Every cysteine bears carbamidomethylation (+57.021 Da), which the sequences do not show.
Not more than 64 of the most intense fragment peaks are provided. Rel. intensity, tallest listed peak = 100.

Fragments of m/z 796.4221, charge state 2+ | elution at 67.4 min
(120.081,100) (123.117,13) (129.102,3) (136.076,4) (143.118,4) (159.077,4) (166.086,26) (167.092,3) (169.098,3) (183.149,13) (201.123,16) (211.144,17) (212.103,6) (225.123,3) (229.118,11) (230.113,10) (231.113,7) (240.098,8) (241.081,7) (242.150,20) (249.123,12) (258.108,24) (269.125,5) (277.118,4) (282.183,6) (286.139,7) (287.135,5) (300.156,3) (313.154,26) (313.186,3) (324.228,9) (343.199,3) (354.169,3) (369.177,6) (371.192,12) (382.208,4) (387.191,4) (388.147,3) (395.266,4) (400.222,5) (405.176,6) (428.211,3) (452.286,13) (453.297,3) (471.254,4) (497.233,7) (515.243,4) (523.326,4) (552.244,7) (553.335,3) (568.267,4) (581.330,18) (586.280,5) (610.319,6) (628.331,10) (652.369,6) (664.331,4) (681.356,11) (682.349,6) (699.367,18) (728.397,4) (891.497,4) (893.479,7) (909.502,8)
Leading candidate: DLGTQLAPIIQEFF (confidence 0.99)
Molecular formula: C75H114N16O22
Calculated mass: 1590.8294 Da
Precursor error: +0.2 ppm
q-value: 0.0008
Order taken from the database: D1-L2, P8-I9, I10-E12
Fragment ions:
120.081 F immonium
159.077 internal GT
166.086 y1
167.092 y1+i
169.098 internal AP
183.149 internal PI-CO
201.123 a2
211.144 internal PI
212.103 internal TQ-H2O
229.118 b2
230.113 internal TQ
240.098 internal QE-H2O
242.150 internal QL
249.123 internal EF-CO
258.108 internal QE
269.125 internal GTQ-H2O
277.118 internal EF
282.183 internal LAP
286.139 b3
287.135 internal GTQ
313.154 y2
313.186 internal QLA
324.228 internal PII
343.199 internal TQL
369.177 b4-H2O
371.192 internal IQE
387.191 b4
395.266 internal LAPI
400.222 internal LGTQ
405.176 internal QEF
452.286 internal PIIQ
497.233 b5-H2O
515.243 b5
552.244 y4-H2O
581.330 internal PIIQE
610.319 b6-H2O
628.331 b6
681.356 b7-H2O
699.367 b7
728.397 internal PIIQEF
891.497 b9-H2O
893.479 y7
909.502 b9

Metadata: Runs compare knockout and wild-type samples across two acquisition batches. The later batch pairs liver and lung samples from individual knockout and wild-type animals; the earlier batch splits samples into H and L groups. Conditions of this sample: material: liver. The protease here was trypsin. Fragmentation type: HCD.